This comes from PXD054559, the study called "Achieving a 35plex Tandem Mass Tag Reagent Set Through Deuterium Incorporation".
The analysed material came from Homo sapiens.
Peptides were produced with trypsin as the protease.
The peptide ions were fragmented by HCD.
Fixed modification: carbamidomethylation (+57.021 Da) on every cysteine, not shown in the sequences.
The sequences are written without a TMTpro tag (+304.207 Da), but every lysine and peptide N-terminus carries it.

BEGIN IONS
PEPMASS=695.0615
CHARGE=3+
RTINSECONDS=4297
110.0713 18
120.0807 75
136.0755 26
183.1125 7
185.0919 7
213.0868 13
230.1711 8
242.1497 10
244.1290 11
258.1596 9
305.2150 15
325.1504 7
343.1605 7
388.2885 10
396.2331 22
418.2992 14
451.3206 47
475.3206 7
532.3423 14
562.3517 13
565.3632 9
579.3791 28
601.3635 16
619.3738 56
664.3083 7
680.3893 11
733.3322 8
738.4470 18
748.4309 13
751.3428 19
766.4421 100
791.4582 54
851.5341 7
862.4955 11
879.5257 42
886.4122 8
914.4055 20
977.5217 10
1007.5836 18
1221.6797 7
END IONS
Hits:
1) LNSFIQVDAPDQK (99%)
Modifications: only the fixed ones | Formula: C81[13C]14H153N19[15N]4O28 | Explained intensity: 77% | Backbone bonds with an ion: 11 of 12 | Protein's organism: Homo sapiens | Observed mass: 2082.163 Da
What each peak is:
451.32,y_1
579.38,y_2
791.46,y_4
396.23,y_4^2
862.50,y_5
977.52,y_6
418.30,b_1
532.34,b_2
619.37,b_3
766.44,b_4
879.53,b_5
1007.58,b_6
1221.68,b_8
562.35,y_2-NH3
601.36,b_3-H2O
748.43,b_4-H2O
738.45,a_4
851.53,a_5
185.09,int. PD-CO
213.09,int. PD
242.15,int. IQ
343.16,int. QVD
120.08,immonium F
305.22,whole tag
Apparently also in the isolation window: EDDSYLFDLDNK (3+), giving y_2 565.36, b_3 664.31, y_3 680.39, b_4 751.34, b_5 914.41